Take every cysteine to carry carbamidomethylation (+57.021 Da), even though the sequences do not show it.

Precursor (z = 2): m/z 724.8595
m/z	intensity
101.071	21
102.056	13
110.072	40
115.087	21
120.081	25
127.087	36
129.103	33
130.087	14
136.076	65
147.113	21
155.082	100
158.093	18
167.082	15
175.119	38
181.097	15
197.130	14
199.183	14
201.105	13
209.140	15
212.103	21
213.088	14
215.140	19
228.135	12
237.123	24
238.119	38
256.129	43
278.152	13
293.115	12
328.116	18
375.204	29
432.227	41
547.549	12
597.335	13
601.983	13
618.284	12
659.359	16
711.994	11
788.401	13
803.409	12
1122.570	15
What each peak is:
  147.113 y1+
  278.152 y2+
  375.204 y3+
  432.227 y4+
  659.359 y7+
  788.401 y8+
  155.082 b2+
  256.129 b3+
  129.103 y1-H2O+
  130.087 y1-NH3+
  238.119 b3-H2O+
  127.087 a2+
  228.135 a3+
  293.115 internal YE
  102.056 imm(E)
  136.076 imm(Y)
Call: PGTYELEGGLGPMK
Probability: 0.99
Lower-ranked matches: none in contention
Chemical formula: C64H101N15O21S
Monoisotopic mass: 1447.7017 Da
Protein: Uncharacterized protein (CHLRE_06g261900v5, A8HXB8)
Taxon: Chlamydomonas reinhardtii
Peptide ends: one end was not made by the enzyme

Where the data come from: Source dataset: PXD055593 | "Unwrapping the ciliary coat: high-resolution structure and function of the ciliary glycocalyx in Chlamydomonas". Organism(s): Chlamydomonas reinhardtii. The study characterises the ciliary glycocalyx of Chlamydomonas reinhardtii, whose main component is the mucin-like glycoprotein FMG1B, using cryo-EM, cryo-ET and proteomics, and compares wild type with fmg1b and fmg1a-fmg1b mutants. The runs deposited here are in-source CID LC-MS/MS analyses of isolated cilia from the wild-type strain, used to identify N-glycosites of FMG1B. Experimental condition: strain: M32; genotype: wild type; material: isolated cilia. Digest: trypsin. Fragmentation: HCD; instrument: Q Exactive HF.